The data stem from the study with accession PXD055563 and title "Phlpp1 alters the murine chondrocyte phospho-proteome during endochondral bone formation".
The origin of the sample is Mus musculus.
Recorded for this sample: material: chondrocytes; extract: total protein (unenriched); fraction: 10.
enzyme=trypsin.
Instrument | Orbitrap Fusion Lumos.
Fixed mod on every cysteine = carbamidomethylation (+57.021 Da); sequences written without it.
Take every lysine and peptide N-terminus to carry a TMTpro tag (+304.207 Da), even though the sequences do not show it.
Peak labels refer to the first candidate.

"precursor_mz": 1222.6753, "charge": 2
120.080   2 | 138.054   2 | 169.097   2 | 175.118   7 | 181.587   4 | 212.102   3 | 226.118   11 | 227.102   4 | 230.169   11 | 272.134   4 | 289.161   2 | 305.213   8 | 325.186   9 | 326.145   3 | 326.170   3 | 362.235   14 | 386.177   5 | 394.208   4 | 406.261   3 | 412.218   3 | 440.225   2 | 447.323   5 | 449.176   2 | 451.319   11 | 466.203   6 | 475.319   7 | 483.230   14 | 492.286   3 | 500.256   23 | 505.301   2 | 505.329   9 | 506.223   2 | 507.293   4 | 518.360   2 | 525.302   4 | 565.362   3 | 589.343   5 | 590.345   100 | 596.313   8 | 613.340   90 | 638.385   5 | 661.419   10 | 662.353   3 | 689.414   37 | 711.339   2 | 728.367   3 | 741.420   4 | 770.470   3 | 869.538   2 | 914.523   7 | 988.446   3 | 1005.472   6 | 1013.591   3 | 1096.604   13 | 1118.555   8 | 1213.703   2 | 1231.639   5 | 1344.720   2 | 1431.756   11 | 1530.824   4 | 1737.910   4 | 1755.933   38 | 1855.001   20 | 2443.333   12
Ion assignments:
- 175.118: y1
- 289.161: y2
- 500.256: y4
- 613.340: y5
- 728.367: y6
- 1005.472: y8
- 1118.555: y9
- 1231.639: y10
- 1344.720: y11
- 1431.756: y12
- 1530.824: y13
- 1755.933: y15
- 1855.001: y16
- 362.235: b1
- 475.319: b2
- 590.345: b3
- 689.414: b4
- 914.523: b6
- 1013.591: b7
- 1213.703: b9
- 272.134: y2-NH3
- 386.177: y3-NH3
- 483.230: y4-NH3
- 596.313: y5-NH3
- 711.339: y6-NH3
- 988.446: y8-NH3
- 1737.910: y15-H2O
- 447.323: a2
- 661.419: a4
- 212.102: int. PN
- 226.118: int. PQ
- 325.186: int. VPQ
- 326.145: int. PNN
- 326.170: int. DLP
- 412.218: int. PQVS
- 506.223: int. INYD
- 525.302: int. PQVSL
- 638.385: int. PQVSLI
- 305.213: whole tag
Putative peptide: GLDVPQVSLIINYDLPNNR - confident
Molecular formula: C103[13C]7H179N27[15N]2O33; Calculated mass: 2443.3396 Da; Precursor mass error: -1.4 ppm; Matched intensity: 81%; Backbone bonds with an ion: 15 of 18; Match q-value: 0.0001